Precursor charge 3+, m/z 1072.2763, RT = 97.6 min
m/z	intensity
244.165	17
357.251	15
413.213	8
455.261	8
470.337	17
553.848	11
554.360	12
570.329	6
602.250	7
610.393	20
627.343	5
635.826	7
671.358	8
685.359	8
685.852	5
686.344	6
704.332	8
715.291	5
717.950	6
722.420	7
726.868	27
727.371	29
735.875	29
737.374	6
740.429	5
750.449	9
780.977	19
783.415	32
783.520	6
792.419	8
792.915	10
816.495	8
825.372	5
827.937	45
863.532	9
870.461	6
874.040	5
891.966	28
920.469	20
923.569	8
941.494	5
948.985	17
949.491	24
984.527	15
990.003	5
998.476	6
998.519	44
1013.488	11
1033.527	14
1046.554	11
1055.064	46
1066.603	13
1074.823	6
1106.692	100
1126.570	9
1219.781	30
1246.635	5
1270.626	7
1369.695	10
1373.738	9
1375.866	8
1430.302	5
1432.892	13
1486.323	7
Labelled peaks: 244.17 y2; 357.25 y3; 470.34 y4; 1106.69 y10; 553.85 y10^2+; 1219.78 y11; 610.39 y11^2+; 1375.87 y13; 1432.89 y14; 780.98 y15^2+; 816.50 y16^2+; 923.57 y18^2+; 715.29 b6; 1013.49 b8; 1126.57 b9; 1270.63 b11; 635.83 b11^2+; 1369.70 b12; 685.36 b12^2+; 735.88 b13^2+; 792.42 b14^2+; 827.94 b15^2+; 891.97 b16^2+; 920.47 b17^2+; 948.99 b18^2+; 998.52 b19^2+; 1055.06 b20^2+; 1486.32 b28^2+; 726.87 b13-H2O^2+; 727.37 b13-NH3^2+; 783.42 b14-H2O^2+; 990.00 b19-NH3^2+; 1046.55 b20-NH3^2+; 1066.60 prec-NH3^3+; 792.92 b14^2+ iso1; 949.49 b18^2+ iso1
Sequences that fit:
1. NDEELNK(cam)LLSGVTIAQGGVLPNIQAILLPK [70%]
Neutral mass: 3213.807 Da

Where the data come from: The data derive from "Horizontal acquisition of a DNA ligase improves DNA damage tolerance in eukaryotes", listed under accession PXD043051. Derived from Adineta vaga. Recorded for this sample: material: whole animal soluble protein extract. Proteins were proteolysed with trypsin. MS instrument: timsTOF Pro.